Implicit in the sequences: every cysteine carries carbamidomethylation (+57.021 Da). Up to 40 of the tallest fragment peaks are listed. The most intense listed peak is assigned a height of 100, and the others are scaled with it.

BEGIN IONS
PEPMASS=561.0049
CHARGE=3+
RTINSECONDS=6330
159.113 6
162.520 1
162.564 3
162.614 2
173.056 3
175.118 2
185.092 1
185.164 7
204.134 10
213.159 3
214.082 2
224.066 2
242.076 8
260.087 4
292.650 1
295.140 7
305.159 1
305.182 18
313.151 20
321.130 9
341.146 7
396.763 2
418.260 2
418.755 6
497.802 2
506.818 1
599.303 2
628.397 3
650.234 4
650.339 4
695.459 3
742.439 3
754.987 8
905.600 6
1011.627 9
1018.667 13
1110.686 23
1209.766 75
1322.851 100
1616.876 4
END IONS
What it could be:
* GDSVIVVLRNPLITGK (confidence 0.99)
Mods: none
Calculated mass: 1679.9934 Da
Mass error: -0.3 ppm
Intensity explained: 74%
Bond coverage: 11 of 15
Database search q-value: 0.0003
Measured neutral mass: 1679.993 Da
Identified fragments:
y2+ 204.134
y3+ 305.182
y4+ 418.260
y6+ 628.397
y7+ 742.439
y9+ 1011.627
y10+ 1110.686
y11+ 1209.766
y12+ 1322.851
y14++ 754.987
b2+ 173.056
b3+ 260.087
y9-NH3++ 497.802
b3-H2O+ 242.076
b4-H2O+ 341.146
int VI-CO 185.164
int VI 213.159

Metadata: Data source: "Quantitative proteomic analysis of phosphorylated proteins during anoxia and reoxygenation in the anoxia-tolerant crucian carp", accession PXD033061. This one is from Carassius carassius. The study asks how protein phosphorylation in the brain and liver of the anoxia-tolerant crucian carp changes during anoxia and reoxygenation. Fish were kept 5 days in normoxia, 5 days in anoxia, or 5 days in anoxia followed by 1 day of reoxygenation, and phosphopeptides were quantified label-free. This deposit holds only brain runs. The sample: material: brain; extract: phosphopeptides (TiO2 enrichment). The digest was prepared with trypsin. MS/MS acquired on Q Exactive.